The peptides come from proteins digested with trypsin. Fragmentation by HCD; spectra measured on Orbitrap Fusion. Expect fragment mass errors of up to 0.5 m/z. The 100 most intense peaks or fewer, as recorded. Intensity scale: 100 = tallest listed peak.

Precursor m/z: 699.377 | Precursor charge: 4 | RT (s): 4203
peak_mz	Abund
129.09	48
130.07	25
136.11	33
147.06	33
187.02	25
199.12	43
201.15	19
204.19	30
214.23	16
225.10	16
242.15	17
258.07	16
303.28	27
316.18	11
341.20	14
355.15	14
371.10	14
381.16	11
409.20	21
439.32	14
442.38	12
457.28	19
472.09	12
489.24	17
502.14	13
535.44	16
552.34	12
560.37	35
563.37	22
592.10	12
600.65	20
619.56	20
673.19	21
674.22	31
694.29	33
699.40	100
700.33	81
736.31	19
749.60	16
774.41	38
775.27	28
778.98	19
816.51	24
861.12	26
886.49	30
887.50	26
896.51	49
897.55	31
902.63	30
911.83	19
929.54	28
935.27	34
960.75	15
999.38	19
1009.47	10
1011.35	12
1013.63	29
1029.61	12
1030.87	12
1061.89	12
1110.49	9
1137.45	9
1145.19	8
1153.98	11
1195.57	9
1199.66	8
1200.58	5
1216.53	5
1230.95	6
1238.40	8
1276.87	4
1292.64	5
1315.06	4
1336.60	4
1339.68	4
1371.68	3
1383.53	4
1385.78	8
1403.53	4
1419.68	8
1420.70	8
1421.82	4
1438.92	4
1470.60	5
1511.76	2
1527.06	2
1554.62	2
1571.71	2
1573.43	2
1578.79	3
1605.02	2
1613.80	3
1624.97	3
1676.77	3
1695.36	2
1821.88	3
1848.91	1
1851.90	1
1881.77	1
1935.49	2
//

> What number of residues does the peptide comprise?
Residue count: 27.

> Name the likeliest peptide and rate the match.
AAEHPPALVILSHTPEGATQTIAWVGK [near certain]

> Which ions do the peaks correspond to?
mz,ion
147.06,y1
204.19,y2
303.28,y3
489.24,y4
560.37,y5
673.19,y6
774.41,y7
902.63,y8
409.20,b4
674.22,b7
886.49,b9
1199.66,b12
600.65,b12^2+
1336.60,b13
861.12,b17^2+
896.51,b18^2+
1011.35,b20^2+
1061.89,b21^2+
1153.98,b23^2+
129.09,y1-H2O
1339.68,y13-H2O
1578.79,y15-NH3
381.16,a4
1200.58,b12 isotope

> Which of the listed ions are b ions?
b4, b7, b9, b12, b13, b17, b18, b20, b21 and b23.

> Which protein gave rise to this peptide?
Aminopeptidase like 1 S homeolog (npepl1.S, Q52KT0), residues 234 to 260; the same sequence is also encoded elsewhere (other genes: 3).